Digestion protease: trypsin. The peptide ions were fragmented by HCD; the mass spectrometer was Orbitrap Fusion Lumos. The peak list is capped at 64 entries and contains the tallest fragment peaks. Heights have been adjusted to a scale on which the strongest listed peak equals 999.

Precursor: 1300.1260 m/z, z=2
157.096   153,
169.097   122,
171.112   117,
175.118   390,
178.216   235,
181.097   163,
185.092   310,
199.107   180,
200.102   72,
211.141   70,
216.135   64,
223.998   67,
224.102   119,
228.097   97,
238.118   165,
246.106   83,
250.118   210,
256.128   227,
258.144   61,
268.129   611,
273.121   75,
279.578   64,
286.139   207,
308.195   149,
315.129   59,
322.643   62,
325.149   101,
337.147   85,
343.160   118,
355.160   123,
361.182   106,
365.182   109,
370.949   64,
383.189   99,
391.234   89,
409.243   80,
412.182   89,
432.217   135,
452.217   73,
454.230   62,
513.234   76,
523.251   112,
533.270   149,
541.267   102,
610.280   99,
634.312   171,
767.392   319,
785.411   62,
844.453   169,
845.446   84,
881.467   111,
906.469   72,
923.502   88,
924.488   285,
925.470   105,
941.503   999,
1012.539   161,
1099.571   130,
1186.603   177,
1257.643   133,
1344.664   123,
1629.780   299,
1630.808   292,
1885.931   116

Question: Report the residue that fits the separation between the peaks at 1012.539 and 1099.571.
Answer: The gap amounts to 87.032; the matching residue is serine (S) at residue mass 87.032.

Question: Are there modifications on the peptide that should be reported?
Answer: Nope.

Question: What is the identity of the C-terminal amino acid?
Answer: R, that is, arginine.

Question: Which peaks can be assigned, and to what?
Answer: 175.118 (y1); 361.182 (y3); 432.217 (y4); 533.270 (y5); 634.312 (y6); 844.453 (y8); 941.503 (y9); 1012.539 (y10); 1099.571 (y11); 1186.603 (y12); 1257.643 (y13); 1344.664 (y14); 1629.780 (y17); 246.106 (b3); 343.160 (b4); 273.121 (y2-NH3); 923.502 (y9-H2O); 924.488 (y9-NH3); 228.097 (b3-H2O); 325.149 (b4-H2O); 412.182 (b5-H2O); 610.280 (b7-H2O); 157.096 (internal PS-CO); 169.097 (internal PA); 171.112 (internal TP-CO); 181.097 (internal TP-H2O); 185.092 (internal PS); 199.107 (internal TP); 238.118 (internal GTP-H2O); 256.128 (internal GTP); 268.129 (internal TPS-H2O); 286.139 (internal TPS); 308.195 (internal PPL); 383.189 (internal TPSP); 409.243 (internal PPLT); 454.230 (internal PTSPA)

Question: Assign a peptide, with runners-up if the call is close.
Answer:
1. SGTPSPTSPASPTSSASSAPPLTTAADR: 0.99

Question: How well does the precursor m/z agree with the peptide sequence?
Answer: m/z (calc) = 1300.1277; error = -1.3 ppm.

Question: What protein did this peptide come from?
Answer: SRPBCC domain-containing protein (KCV87_25035, A0AA45L3E4), residues 2 to 29.

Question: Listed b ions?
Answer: b3 and b4.